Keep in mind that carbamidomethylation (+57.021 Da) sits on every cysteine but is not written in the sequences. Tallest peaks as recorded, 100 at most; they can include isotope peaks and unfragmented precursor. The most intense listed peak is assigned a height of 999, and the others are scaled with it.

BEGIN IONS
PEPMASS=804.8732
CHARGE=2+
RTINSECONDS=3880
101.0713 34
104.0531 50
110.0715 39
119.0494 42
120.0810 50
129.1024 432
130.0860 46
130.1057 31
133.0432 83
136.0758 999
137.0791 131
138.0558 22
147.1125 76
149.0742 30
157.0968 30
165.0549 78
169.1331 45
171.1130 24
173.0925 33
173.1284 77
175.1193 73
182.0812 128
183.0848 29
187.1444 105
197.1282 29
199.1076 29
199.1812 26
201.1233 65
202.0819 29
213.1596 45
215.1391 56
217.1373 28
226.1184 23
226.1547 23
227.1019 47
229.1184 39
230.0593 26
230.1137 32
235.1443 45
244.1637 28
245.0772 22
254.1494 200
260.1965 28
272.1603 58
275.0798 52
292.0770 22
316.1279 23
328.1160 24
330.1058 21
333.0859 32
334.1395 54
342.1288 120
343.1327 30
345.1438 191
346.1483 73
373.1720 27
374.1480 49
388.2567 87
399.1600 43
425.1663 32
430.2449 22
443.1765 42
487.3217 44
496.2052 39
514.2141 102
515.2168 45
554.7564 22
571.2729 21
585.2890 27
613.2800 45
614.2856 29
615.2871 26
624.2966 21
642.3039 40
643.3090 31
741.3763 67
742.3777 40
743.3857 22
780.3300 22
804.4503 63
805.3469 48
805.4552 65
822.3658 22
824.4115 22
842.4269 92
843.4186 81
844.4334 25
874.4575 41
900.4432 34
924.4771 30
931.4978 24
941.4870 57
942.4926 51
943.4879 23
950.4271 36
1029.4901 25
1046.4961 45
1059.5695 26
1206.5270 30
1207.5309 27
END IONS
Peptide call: GTLMCGDGTNDVGALK
Chance of being right: 90%
Alternative assignments: none found
Mods: only the fixed ones; Chemical formula: C64H109N19O25S2; Theoretical neutral mass: 1607.7283 Da; Intensity explained: 22%; Bonds covered: 8 of 15; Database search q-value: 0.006; Stretches of unproven order: G1-L3, G6-D7, G8-D11, G13-A14
What each peak is:
147.1125  y_1
260.1965  y_2
388.2567  y_4
487.3217  y_5
874.4575  y_9
1046.4961  y_11
1206.5270  y_12
272.1603  b_3
129.1024  y_1-H2O
130.0860  y_1-NH3
1029.4901  y_11-NH3
254.1494  b_3-H2O
244.1637  a_3
104.0531  imm M
133.0432  imm C(cam)
130.1057  y_1-H2O isotope
1207.5309  y_12 isotope

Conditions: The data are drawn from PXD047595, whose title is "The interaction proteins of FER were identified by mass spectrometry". The biological source of the sample is Arabidopsis thaliana. Recorded for this sample: genotype: FER-GFP transgenic; treatment: FER-GFP pull-down. Digestion: trypsin. Instrument used: Q Exactive Plus. Fragmentation used: HCD.